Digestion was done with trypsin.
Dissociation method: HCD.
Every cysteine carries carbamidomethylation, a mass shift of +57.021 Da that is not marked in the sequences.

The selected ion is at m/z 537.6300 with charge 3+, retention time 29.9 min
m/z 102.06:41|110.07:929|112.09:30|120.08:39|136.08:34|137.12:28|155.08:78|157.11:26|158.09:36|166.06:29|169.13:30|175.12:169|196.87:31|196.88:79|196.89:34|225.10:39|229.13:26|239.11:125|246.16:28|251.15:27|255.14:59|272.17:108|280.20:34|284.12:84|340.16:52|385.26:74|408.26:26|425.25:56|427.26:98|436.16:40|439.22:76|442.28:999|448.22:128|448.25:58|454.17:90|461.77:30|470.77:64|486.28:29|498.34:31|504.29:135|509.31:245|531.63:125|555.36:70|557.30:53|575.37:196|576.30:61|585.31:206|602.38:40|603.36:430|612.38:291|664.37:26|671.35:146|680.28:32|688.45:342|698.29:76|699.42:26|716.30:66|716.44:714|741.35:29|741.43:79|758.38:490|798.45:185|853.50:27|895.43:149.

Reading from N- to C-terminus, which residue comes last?
R (arginine).

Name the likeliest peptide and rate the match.
RIFSVIHSNDPVAR (confident, 99%)

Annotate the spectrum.
110.07 -> H immonium, 112.09 -> R-NH3 immonium, 120.08 -> F immonium, 157.11 -> y1-H2O, 158.09 -> y1-NH3, 175.12 -> y1, 225.10 -> internal-HS, 229.13 -> y2-NH3, 246.16 -> y2, 251.15 -> internal-IH, 425.25 -> y4-NH3, 427.26 -> b7++, 439.22 -> y8-H2O++, 442.28 -> y4, 448.22 -> y8++, 454.17 -> internal-HSND, 461.77 -> b8-H2O++, 470.77 -> b8++, 486.28 -> b4-H2O, 504.29 -> b4, 531.63 -> precursor-H2O+++, 557.30 -> y5, 575.37 -> a5, 576.30 -> b10-H2O++, 585.31 -> b10++, 603.36 -> b5, 671.35 -> y6, 688.45 -> a6, 699.42 -> b6-NH3, 716.44 -> b6, 741.35 -> y7-NH3, 758.38 -> y7, 853.50 -> b7, 895.43 -> y8

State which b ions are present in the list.
b4, b5, b6, b7, b8 and b10.